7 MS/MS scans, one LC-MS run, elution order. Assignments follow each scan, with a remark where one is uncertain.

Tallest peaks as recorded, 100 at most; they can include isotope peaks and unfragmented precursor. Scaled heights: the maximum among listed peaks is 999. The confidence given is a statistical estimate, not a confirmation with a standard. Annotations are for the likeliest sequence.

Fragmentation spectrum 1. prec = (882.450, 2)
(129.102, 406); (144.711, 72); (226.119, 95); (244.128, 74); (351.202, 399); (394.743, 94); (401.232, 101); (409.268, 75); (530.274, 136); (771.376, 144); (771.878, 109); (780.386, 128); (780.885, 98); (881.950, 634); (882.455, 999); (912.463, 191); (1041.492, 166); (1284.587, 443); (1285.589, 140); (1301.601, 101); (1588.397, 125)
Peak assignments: y3 +FGK = 351.202; b3 +IMR = 401.232; b4 +E = 530.274; b12++ = 780.386; y1-H2O = 129.102; b12-H2O++ = 771.376; p++ = 881.950; int DK = 244.128; b12-H2O++ isotope = 771.878; b12++ isotope = 780.885; p++ isotope = 882.455
Peptide candidates:
  IMREPWVEQDKFGK picked at isotope +1, 90%
Mods: none
From protein: 4-hydroxyphenylpyruvate dioxygenase (HPD, P32754)

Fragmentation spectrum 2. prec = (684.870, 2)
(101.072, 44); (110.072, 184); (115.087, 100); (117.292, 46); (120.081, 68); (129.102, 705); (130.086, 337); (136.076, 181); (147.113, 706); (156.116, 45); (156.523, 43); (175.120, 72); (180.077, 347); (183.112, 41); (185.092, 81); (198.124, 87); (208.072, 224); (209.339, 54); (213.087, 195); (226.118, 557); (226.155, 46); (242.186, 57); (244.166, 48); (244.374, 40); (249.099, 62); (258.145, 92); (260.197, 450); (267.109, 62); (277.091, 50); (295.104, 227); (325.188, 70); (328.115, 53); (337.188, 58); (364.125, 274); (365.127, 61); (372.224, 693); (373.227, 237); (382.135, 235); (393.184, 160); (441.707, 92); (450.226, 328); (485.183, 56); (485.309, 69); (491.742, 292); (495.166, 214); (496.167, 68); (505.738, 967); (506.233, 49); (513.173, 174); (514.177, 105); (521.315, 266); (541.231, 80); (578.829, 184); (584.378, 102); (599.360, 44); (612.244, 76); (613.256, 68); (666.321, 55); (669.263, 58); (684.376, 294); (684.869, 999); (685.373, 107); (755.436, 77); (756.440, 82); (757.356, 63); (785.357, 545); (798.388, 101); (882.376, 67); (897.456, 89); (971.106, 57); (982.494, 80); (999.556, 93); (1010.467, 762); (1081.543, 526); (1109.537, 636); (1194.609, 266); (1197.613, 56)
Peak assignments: y1 +K = 147.113; y2 +I = 260.197; y5 +PQV = 584.378; y9++ = 521.315; y10++ +D = 578.829; b2 +[Delta:H(2)C(2)]-AD = 213.087; b3 +D = 328.115; b5 +GR = 541.231; b7 +PF = 785.357; b7++ = 393.184; b8++ +P = 441.707; b9 +Q = 1010.467; b9++ = 505.738; b10 +V = 1109.537; y1-H2O = 129.102; y1-NH3 = 130.086; y2-H2O = 242.186; a2 = 185.092; a10 = 1081.543; p++ = 684.869; int PQ-CO = 198.124; int PQ = 226.118; int PQV = 325.188; imm. Q = 101.072; imm. F = 120.081; p++ isotope = 685.373
Peptide candidates:
  [Delta:H(2)C(2)]-ADDGRPFPQVIK, 80%
  something unlisted, 20%

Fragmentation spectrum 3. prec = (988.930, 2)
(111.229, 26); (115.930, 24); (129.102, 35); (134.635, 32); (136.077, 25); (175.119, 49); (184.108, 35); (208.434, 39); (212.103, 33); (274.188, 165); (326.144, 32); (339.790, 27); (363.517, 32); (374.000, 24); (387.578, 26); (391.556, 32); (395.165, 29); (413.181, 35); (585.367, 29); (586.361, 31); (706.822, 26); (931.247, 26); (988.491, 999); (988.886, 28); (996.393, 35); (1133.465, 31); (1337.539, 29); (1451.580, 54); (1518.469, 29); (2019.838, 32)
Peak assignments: y1 +R = 175.119; y2 +V = 274.188; y7 = 996.393; y8 +H = 1133.465; y10 +GF = 1337.539; y12 +GG = 1451.580; b2 +[Delta:H(2)C(2)]-NA = 212.103; b3 +N = 326.144; b4 +S = 413.181; b4-H2O = 395.165; a2 = 184.108
Peptide candidates:
  [Delta:H(2)C(2)]-NANSLGGGFHC[Carbamidomethyl]WTC[Carbamidomethyl]DVR, 90%
Mods: an acetaldehyde adduct on the N-terminus, carbamidomethylation on C11 and carbamidomethylation on C14
From protein: Glycine amidinotransferase, mitochondrial (GATM, P50440)

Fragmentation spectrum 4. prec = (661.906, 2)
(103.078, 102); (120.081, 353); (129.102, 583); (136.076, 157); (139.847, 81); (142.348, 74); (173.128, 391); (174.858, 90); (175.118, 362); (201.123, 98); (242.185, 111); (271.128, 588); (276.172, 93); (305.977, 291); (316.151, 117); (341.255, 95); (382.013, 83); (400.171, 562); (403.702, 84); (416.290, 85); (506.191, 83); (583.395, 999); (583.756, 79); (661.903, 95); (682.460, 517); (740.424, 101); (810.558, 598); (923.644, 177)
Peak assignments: y1 +R = 175.118; y5 = 583.395; y6 +V = 682.460; y7 +K = 810.558; y8 +L = 923.644; b2 +[Formyl]-EL = 271.128; b3 +E = 400.171; b6 +LKV = 740.424; p++ = 661.903; int LK = 242.185; int LKV = 341.255
Peptide candidates:
  [Formyl]-ELELKVPLVVR, 85%
  something unlisted, 15%
Mods: formylation on the N-terminus
From protein: Succinate--CoA ligase [GDP-forming] subunit beta, mitochondrial (SUCLG2, Q96I99)

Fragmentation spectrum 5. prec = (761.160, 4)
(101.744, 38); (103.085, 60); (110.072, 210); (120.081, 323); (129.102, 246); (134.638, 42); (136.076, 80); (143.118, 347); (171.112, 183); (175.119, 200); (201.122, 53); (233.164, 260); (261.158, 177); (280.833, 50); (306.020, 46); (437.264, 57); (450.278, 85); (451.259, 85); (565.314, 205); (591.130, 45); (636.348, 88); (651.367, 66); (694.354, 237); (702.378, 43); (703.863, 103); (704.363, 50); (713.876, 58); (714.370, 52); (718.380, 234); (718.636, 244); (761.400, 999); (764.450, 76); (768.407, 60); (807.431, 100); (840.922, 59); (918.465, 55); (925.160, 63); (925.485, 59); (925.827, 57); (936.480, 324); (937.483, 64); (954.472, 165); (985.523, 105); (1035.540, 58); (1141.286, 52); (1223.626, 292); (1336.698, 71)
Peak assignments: y1 +R = 175.119; y2+++ +K = 101.744; y3 +F = 450.278; y4 +D = 565.314; y5 +E = 694.354; y6 +L = 807.431; y7 +E = 936.480; y8 +V = 1035.540; y10 +ST = 1223.626; y11 +I = 1336.698; y16++ = 985.523; y23+++ = 925.160; b2 +GL = 171.112; b19+++ = 702.378; y7-H2O = 918.465; a2 = 143.118; int IS = 201.122; int PPTLLE = 651.367; imm. H = 110.072; imm. F = 120.081; imm. Y = 136.076; y7 isotope = 937.483
Peptide candidates:
  GLPPTLLELHLDYNKISTVELEDFKR picked at isotope +1, 75%
  GLPPTLLELHLDYN[Deamidated]KISTVELEDFKR, 20%
From protein: Asporin (ASPN, Q9BXN1)

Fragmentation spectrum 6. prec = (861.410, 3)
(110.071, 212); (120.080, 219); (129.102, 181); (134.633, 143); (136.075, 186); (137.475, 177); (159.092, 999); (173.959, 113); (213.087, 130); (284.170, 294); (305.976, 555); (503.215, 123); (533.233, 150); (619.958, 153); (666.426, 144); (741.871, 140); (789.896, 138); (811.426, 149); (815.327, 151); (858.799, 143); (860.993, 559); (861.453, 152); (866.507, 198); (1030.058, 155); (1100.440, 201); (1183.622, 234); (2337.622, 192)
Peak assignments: y2 +HK = 284.170; y6 = 666.426; y8 +EA = 866.507; y10 +WM = 1183.622; b13 = 1100.440; y1-H2O = 129.102; imm. H = 110.071; imm. W = 159.092
Peptide candidates:
  LGTSDGGEGGPGDVQAWMEAAVVIHK picked at isotope +1, 40%
  LGTSDGGEGGPGDVQ[Deamidated]AWMEAAVVIHK, 20%
  something unlisted, 40%

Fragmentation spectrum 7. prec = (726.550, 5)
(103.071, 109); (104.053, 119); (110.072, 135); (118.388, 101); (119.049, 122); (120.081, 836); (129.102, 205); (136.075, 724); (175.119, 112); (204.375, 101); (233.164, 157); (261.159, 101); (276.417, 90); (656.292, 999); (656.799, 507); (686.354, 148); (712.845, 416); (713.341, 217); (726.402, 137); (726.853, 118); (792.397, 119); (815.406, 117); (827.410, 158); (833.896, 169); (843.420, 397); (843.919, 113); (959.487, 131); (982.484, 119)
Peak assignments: y14++ = 843.420; b6 = 686.354; b7 +E = 815.406; b11++ = 656.292; b12++ +I = 712.845; b14++ +LE = 833.896; y1-H2O = 129.102; int FI-CO = 233.164; int FI = 261.159; imm. H = 110.072; imm. F = 120.081; imm. Y = 136.075; b11++ isotope = 656.799; b12++ isotope = 713.341; y14++ isotope = 843.919
Peptide candidates:
  RDPFIGEHTEEILEEFGFSREEIYQLNSDK picked at isotope +1, 50%
  RDPFIGEHTEEILEEFGFSREEIYQLN[Deamidated]SDK, 5%
  something unlisted, 45%

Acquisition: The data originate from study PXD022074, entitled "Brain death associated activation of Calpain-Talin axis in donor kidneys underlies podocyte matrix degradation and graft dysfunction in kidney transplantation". Sample species: Homo sapiens. The sample: run type: fraction series; material: kidney cortex biopsy, pooled; fraction: gel slice 15. The peptides come from proteins digested with trypsin. Acquisition instrument: Q Exactive HF.